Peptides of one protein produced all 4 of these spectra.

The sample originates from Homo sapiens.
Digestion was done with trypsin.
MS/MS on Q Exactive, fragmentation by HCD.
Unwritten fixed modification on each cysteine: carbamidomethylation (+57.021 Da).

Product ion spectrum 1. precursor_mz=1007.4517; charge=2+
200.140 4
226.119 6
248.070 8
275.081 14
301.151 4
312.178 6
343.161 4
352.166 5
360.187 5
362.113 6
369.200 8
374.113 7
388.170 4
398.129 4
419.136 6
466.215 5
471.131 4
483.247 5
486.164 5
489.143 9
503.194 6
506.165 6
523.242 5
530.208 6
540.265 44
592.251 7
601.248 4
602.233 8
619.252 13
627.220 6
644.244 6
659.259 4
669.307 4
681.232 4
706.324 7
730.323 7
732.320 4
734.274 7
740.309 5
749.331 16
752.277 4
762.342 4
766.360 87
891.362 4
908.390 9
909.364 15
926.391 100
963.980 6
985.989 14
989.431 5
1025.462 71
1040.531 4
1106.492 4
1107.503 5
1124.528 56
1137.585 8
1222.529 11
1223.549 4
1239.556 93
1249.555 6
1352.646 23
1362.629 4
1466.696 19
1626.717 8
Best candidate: GVSGSCNIDVVCPEGNGHR
Confidence: near certain, 99%
Peak annotations: b3-H2O+ 226.119 | internal SC 248.070 | internal CN 275.081 | b4+ 301.151 | y2+ 312.178 | internal NID 343.161 | internal SCN 362.113 | y3+ 369.200 | internal GSCN 419.136 | y4-NH3+ 466.215 | y4+ 483.247 | internal CNID 503.194 | y5-NH3+ 523.242 | b6-H2O+ 530.208 | y5+ 540.265 | internal PEGNGH 592.251 | b7-H2O+ 644.244 | y6+ 669.307 | y7-NH3+ 749.331 | y7+ 766.360 | y8-H2O+ 908.390 | y8-NH3+ 909.364 | y8+ 926.391 | b10+ 989.431 | y9+ 1025.462 | y10-NH3+ 1107.503 | y10+ 1124.528 | y11-NH3+ 1222.529 | y11+ 1239.556 | y12+ 1352.646 | y13+ 1466.696 | y14+ 1626.717

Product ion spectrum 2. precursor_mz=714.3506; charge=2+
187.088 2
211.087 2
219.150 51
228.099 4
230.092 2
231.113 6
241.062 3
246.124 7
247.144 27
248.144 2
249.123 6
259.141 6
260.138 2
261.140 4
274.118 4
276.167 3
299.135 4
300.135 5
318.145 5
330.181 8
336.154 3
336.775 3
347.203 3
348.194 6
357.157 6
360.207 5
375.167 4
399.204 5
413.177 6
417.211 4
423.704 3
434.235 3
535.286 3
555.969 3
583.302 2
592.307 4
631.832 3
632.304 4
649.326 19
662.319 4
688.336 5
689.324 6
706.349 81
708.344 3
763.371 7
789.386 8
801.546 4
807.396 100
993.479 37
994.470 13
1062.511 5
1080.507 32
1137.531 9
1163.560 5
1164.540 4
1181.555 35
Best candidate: VFTSWTGGGTSATR
Confidence: near certain, 99%
Peak annotations: a2+ 219.150 | internal FT-H2O 231.113 | internal SW-CO 246.124 | b2+ 247.144 | internal FT 249.123 | y2-NH3+ 259.141 | internal SW 274.118 | y2+ 276.167 | internal FTS-H2O 318.145 | b3-H2O+ 330.181 | internal FTS 336.154 | y3+ 347.203 | b3+ 348.194 | internal TSW-H2O 357.157 | internal TSW 375.167 | b4-H2O+ 417.211 | y4+ 434.235 | y5+ 535.286 | y6+ 592.307 | y7-NH3+ 632.304 | y7+ 649.326 | y8-H2O+ 688.336 | y8-NH3+ 689.324 | y8+ 706.349 | y9-H2O+ 789.386 | y9+ 807.396 | y10+ 993.479 | b10+ 994.470 | y11-H2O+ 1062.511 | y11+ 1080.507 | y12-H2O+ 1163.560 | y12-NH3+ 1164.540 | y12+ 1181.555

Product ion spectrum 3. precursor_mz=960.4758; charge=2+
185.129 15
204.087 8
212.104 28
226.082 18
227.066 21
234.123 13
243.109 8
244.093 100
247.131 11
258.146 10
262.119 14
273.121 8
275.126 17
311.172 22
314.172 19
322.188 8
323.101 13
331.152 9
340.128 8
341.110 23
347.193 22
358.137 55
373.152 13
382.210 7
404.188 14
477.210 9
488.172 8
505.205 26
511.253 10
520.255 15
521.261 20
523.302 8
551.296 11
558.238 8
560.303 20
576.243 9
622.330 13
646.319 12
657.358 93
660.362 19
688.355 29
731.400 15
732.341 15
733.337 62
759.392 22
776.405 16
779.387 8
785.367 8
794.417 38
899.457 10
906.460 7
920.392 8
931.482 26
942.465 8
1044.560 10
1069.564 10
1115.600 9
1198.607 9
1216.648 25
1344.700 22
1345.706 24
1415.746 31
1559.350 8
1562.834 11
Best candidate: DQNFAGATAIHHPNVAEK
Confidence: near certain, 99%
Peak annotations: internal AI 185.129 | internal PN 212.104 | b2-H2O+ 226.082 | b2-NH3+ 227.066 | internal NF-CO 234.123 | internal QN 243.109 | b2+ 244.093 | internal HH-CO 247.131 | y2-H2O+ 258.146 | internal NF 262.119 | internal HH 275.126 | internal PNV 311.172 | internal AIH 322.188 | b3-H2O+ 340.128 | b3-NH3+ 341.110 | y3+ 347.193 | b3+ 358.137 | internal PNVA 382.210 | a4+ 477.210 | b4+ 505.205 | internal PNVAE 511.253 | b5-H2O+ 558.238 | y5+ 560.303 | b5+ 576.243 | y6+ 657.358 | y7-H2O+ 776.405 | y7+ 794.417 | y8+ 931.482 | y9+ 1044.560 | y10+ 1115.600 | y11+ 1216.648 | y13+ 1344.700 | y13+ isotope 1345.706 | y14+ 1415.746

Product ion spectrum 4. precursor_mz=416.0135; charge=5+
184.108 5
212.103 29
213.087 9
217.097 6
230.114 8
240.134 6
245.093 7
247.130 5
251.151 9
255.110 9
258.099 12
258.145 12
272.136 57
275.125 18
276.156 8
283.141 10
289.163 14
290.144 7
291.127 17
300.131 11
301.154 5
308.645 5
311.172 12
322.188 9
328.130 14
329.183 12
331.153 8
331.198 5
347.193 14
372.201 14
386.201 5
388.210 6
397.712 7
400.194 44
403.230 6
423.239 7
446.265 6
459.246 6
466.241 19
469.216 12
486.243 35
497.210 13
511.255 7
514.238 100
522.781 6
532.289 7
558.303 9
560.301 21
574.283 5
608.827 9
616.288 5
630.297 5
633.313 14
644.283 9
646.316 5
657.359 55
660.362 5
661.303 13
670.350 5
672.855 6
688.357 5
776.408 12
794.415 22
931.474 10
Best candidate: RDQNFAGATAIHHPNVAEK
Confidence: near certain, 99%
Peak annotations: internal PN-CO 184.108 | internal PN 212.103 | internal GAT 230.114 | internal HH-CO 247.130 | internal IH 251.151 | b2-NH3+ 255.110 | y2-H2O+ 258.145 | b2+ 272.136 | internal HH 275.125 | y2+ 276.156 | internal AGAT 301.154 | internal PNV 311.172 | internal AIH 322.188 | y6++ 329.183 | b5++ 331.153 | y3+ 347.193 | a3+ 372.201 | internal IHH 388.210 | y7++ 397.712 | b3+ 400.194 | internal TAIH 423.239 | y4+ 446.265 | internal AIHH 459.246 | y8++ 466.241 | a4+ 486.243 | b4-NH3+ 497.210 | internal PNVAE 511.255 | b4+ 514.238 | y9++ 522.781 | y10++ 558.303 | y5+ 560.301 | y11++ 608.827 | b12-NH3++ 633.313 | b5-NH3+ 644.283 | y6+ 657.359 | b5+ 661.303 | y13++ 672.855 | y7-H2O+ 776.408 | y7+ 794.415 | y8+ 931.474

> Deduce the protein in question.
Lysyl endopeptidase (Q7M135, Lysobacter enzymogenes).

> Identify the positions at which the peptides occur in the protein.
GVSGSCNIDVVCPEGNGHR (1-19), RDQNFAGATAIHHPNVAEK (137-155), DQNFAGATAIHHPNVAEK (138-155), VFTSWTGGGTSATR (230-243).

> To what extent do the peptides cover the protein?
52 of 269 residues (19%).